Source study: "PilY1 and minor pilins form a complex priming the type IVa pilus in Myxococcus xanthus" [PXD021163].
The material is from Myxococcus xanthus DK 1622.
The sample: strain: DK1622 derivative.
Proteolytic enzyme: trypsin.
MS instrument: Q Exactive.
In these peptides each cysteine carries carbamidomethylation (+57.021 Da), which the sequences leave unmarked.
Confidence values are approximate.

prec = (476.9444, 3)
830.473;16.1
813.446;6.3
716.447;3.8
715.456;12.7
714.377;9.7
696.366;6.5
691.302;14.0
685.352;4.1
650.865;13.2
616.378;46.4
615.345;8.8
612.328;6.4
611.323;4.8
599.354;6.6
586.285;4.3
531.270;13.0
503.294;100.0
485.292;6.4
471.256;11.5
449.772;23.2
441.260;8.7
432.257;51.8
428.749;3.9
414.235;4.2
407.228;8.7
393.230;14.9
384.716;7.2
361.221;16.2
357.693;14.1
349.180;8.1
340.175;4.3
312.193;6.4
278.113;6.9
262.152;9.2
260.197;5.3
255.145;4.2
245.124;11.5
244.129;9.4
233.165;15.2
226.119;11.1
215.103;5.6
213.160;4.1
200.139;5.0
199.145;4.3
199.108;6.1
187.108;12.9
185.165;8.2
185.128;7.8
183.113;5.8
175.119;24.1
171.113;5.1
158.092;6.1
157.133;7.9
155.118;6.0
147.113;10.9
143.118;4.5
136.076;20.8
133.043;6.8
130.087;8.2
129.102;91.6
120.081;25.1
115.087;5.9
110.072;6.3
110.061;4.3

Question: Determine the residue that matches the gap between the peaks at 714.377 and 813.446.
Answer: The separation is 99.069, consistent with valine (V) at residue mass 99.068.

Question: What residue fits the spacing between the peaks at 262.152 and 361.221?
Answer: The difference is 99.069, which corresponds to valine (V), residue mass 99.068.

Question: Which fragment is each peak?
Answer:
120.081: b3-H2O++
143.118: internal AV-CO
157.133: internal LA-CO
158.092: y1-NH3
171.113: internal AV
175.119: y1
183.113: b2-NH3
185.128: internal LA
185.165: internal VL-CO
187.108: internal VS
200.139: b2
213.160: internal VL
215.103: internal VD
244.129: internal DK
245.124: y2-NH3
262.152: y2
349.180: b7-NH3++
357.693: b7++
361.221: y3
407.228: b8++
432.257: y4
471.256: b5
503.294: y5
599.354: b6
615.345: y12++
616.378: y6
650.865: y13++
696.366: b7-H2O
714.377: b7
813.446: b8
830.473: y8

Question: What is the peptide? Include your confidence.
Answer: KAGVDKDVLAAVSR
Estimated confidence: 99%

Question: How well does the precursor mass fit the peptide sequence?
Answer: Theoretical m/z = 476.9438, thus error = +1.2 ppm.

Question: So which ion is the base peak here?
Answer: Assignment for m/z 503.294: y5, i.e. the last 5 residues (AAVSR), charge 1+.

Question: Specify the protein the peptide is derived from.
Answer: Uncharacterized protein (MXAN_5685, Q1D0K0), residues 104 to 117.

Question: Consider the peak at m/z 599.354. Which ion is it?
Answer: The signal at m/z 599.354 corresponds to b6, namely the first 6 residues (KAGVDK), charge 1+.